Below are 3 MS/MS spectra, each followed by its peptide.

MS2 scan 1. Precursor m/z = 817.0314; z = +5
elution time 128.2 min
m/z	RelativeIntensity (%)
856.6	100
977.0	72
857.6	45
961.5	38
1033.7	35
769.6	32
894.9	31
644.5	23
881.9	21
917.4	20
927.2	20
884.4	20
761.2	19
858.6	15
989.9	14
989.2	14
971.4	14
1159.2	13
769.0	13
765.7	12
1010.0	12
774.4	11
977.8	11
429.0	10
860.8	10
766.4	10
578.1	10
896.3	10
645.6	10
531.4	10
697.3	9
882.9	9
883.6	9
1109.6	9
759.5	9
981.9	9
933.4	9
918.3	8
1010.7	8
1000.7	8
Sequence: KIHEEEVRELQEQLAQQQVHVEMDVAKPDLTAALR - fairly confident
Backbone bonds with an ion: 11 of 34
Identified fragments: y8++ at 429.0; y5 at 531.4; y11++ at 578.1; y6 at 644.5; y6 iso1 at 645.6; b17+++ at 697.3; y7 at 759.5; b12++ at 761.2; b6 at 766.4; y8 at 856.6; y8 iso1 at 857.6; y16++ at 883.6; b22+++ at 894.9; y17++ at 933.4

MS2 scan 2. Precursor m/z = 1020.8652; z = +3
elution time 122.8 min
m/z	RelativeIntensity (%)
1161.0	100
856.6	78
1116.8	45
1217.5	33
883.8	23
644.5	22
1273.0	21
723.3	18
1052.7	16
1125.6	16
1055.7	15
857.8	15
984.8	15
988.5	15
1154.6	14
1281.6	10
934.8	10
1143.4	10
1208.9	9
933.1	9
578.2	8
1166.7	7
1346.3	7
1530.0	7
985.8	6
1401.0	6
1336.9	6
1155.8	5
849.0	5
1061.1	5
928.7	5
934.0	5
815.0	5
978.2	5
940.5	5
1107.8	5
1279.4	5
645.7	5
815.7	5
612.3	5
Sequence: ELQEQLAQQQVHVEMDVAKPDLTAALR - confident
Backbone bonds with an ion: 15 of 26
Identified fragments: y11++ at 578.2; y6 at 644.5; b6-H2O at 723.3; y15++ at 815.0; y8 at 856.6; y8 iso1 at 857.8; y16++ at 883.8; y17++ at 933.1; b8 at 940.5; y26+++ at 978.2; y9 at 984.8; y9 iso1 at 985.8; y18-H2O++ or y18-NH3++ at 988.5; y10 at 1055.7; y19++ at 1061.1; y20++ at 1125.6; y11 at 1154.6; y21++ at 1161.0; y22++ at 1217.5; y23++ at 1281.6; y24-H2O++ at 1336.9; y14 at 1530.0

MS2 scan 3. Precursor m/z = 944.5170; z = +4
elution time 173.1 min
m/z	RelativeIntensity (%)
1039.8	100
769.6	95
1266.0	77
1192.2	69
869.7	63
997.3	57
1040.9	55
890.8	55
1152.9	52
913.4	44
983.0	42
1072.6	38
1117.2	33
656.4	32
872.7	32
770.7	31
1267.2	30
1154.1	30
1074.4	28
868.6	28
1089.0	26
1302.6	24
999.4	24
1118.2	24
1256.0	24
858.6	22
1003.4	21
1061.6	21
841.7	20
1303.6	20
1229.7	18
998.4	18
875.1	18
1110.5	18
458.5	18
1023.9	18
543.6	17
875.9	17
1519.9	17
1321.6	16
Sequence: GTFAALSELHC(cam)DKLHVDPENFKLLGNVLVVVLAR - fairly confident
Backbone bonds with an ion: 10 of 33
Identified fragments: y4 at 458.5; b6-H2O at 543.6; y6 at 656.4; y7 at 769.6; y7 iso1 at 770.7; y8 at 868.6; b9-H2O at 872.7; b16++ or b9 at 890.8; y9 at 983.0; y10 at 1039.8; y10 iso1 at 1040.9; y28+++ at 1072.6; y11 at 1152.9; y11 iso1 at 1154.1; b22++ at 1256.0; y12 at 1266.0; y12 iso1 at 1267.2; b12 at 1302.6; b12 iso1 at 1303.6

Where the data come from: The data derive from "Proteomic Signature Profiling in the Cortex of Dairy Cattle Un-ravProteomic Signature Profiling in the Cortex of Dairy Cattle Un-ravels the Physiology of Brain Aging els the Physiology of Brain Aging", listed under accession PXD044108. The sample was sourced from Bos taurus. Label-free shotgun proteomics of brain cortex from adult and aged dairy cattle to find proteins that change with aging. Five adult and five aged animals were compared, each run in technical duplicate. Experimental condition: material: brain cortex; health: healthy; treatment: aged (16-24 years). The peptides result from digestion with trypsin. Precursors were fragmented using CID; instrument: LTQ Orbitrap. Fragment masses are of low resolution, good to about 0.5 m/z.